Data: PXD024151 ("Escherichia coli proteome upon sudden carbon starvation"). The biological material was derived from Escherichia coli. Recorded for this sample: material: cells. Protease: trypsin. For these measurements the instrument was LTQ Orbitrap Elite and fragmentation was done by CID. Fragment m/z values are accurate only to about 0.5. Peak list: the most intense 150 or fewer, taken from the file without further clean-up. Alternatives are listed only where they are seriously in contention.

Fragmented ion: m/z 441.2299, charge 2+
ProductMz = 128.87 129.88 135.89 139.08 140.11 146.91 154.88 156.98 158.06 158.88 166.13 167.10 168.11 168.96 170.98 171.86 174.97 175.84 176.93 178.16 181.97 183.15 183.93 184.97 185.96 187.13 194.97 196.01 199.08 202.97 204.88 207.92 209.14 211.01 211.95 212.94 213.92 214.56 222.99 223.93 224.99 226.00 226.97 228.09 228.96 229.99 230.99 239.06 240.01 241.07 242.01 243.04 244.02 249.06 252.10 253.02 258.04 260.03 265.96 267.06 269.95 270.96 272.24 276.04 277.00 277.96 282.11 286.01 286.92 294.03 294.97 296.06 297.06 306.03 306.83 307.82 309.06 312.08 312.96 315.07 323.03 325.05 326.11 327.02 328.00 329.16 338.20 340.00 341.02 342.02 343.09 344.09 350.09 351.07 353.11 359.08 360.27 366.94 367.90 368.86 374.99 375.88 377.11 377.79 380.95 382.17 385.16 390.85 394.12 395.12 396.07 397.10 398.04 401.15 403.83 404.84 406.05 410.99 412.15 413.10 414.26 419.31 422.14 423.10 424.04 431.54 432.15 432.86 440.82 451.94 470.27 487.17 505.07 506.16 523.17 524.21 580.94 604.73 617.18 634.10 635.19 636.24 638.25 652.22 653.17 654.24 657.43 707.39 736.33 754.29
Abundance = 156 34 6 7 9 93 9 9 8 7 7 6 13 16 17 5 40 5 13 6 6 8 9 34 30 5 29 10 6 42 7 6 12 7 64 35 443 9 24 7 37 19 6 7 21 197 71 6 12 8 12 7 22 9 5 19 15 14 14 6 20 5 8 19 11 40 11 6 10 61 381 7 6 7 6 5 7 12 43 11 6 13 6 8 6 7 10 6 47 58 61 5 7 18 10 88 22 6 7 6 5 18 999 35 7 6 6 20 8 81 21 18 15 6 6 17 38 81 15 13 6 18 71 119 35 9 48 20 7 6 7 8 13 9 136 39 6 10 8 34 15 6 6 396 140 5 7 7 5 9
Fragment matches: 174.97 [y1 +R] | 395.12 [y3 +GY] | 523.17 [y4 +Q] | 652.22 [y5 +E] | 229.99 [b2 +TK] | 359.08 [b3 +E] | 377.11 [y3-H2O] | 211.95 [b2-H2O] | 341.02 [b3-H2O] | 342.02 [b3-NH3] | 432.15 [prec-H2O(2+)] | 360.27 [b3 isotope] | 396.07 [y3 isotope] | 524.21 [y4 isotope] | 653.17 [y5 isotope]
Suggested sequence: TKEQGYR, 0.98
Error: +5.6 ppm | Source protein: tRNA-dihydrouridine(16) synthase (dusC, Q8XEC6) | Residues the ladder does not order: T1-K2, G5-Y6